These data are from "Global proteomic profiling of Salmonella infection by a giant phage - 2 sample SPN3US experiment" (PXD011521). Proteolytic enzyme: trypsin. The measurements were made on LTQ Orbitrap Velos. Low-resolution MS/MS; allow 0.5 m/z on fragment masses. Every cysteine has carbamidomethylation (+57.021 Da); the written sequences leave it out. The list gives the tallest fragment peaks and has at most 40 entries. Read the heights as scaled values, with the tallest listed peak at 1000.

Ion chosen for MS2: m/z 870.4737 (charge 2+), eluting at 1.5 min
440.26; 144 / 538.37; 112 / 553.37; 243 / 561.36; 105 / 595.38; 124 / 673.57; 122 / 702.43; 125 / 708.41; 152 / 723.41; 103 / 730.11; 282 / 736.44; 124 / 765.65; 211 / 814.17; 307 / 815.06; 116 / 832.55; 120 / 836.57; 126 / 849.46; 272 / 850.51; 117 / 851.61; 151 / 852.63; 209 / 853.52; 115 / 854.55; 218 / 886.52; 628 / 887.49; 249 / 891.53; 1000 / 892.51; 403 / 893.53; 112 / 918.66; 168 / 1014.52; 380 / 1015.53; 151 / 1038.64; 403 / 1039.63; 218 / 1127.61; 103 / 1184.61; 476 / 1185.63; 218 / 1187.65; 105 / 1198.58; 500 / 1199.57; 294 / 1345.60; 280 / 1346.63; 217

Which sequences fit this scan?
  LPALFCFPQILQHR [99%]

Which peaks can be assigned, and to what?
y3 = 440.26, y4 = 553.37, y10^2 = 673.57, b6 = 702.43, y11^2 = 730.11, y12^2 = 765.65, y13^2 = 814.17, b7 = 849.46, b7 isotope = 850.51, y7 = 891.53, y7 isotope = 892.51, y8 = 1038.64, y8 isotope = 1039.63, b10 = 1187.65, y9 = 1198.58, y9 isotope = 1199.57, y10 = 1345.60, y10 isotope = 1346.63

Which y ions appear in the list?
y3, y4, y7, y8, y9, y10, y11, y12 and y13.

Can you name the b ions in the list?
b6, b7 and b10.

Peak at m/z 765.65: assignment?
Assignment for m/z 765.65: y12^2, i.e. the last 12 residues (ALFCFPQILQHR), charge 2+.